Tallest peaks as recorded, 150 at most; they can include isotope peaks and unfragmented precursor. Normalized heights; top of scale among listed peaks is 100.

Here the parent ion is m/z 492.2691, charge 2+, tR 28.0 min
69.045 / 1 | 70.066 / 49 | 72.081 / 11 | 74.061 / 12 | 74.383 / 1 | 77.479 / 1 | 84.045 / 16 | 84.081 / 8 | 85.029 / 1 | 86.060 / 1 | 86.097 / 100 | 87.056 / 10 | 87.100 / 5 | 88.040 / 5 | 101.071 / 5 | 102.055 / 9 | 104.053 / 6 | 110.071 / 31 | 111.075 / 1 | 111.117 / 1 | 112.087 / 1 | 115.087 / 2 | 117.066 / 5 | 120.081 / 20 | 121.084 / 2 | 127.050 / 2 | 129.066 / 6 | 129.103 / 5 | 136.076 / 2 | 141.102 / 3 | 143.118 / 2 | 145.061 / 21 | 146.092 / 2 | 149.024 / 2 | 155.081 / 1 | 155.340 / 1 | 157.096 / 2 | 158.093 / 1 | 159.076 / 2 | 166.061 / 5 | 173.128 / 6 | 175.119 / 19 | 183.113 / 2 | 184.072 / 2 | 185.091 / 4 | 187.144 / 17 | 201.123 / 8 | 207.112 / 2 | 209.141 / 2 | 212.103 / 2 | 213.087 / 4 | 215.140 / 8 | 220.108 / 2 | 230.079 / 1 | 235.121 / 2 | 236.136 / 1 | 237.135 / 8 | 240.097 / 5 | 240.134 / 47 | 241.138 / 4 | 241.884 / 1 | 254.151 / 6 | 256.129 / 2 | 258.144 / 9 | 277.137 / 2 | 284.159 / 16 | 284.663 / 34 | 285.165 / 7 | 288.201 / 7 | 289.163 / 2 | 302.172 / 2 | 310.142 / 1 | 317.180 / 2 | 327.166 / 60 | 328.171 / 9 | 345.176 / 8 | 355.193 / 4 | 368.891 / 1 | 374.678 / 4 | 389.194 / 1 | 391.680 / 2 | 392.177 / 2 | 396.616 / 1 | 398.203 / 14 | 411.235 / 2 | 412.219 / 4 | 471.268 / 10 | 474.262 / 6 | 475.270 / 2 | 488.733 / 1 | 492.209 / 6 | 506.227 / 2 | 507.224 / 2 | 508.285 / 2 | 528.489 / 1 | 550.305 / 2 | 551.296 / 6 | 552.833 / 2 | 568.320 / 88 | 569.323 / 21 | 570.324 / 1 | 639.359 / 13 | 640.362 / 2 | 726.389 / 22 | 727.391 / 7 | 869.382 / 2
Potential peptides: {"[+43.0058]-TLSAPPAQR": "high, 99%"}
Monoisotopic mass: 982.5196 Da
Mass error: +4.1 ppm
Matched intensity: 68%
Protein match: Prickle planar cell polarity protein 3 (PRICKLE3, O43900)
Position in protein: 489-497
Peak annotations: 86.097 [imm(L/I)], 568.320 [y(5)], 327.166 [b(3)-H2O], 70.066 [imm(P)], 240.134 [b(2)-H2O], 284.663 [y(5)²⁺], 726.389 [y(7)], 569.323 [y(5) isotope], 145.061 [b(1)], 175.119 [y(1)], 84.045 [imm(Q-NH3)], 398.203 [b(4)-H2O], 639.359 [y(6)], 74.061 [imm(T)], 471.268 [y(4)], 258.144 [b(2)], 328.171 [b(3)-H2O isotope], 201.123 [internal LS], 345.176 [b(3)], 285.165 [y(2)-H2O], 727.391 [y(7) isotope], 173.128 [internal LS-CO], 551.296 [y(5)-NH3], 87.100 [imm(L/I) isotope], 117.066 [a(1)], 101.071 [imm(Q)], 241.138 [b(2)-H2O isotope], 411.235 [y(8)-H2O²⁺], 183.113 [internal LS-H2O], 317.180 [a(3)], 159.076 [internal SA], 640.362 [y(6) isotope], 256.129 [internal SAP], 158.093 [y(1)-NH3], 570.324 [y(5) 2nd isotope], 236.136 [y(4)²⁺], 112.087 [imm(R-NH3)]

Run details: Source species: Homo sapiens. The protease here was trypsin. Fragmentation: HCD.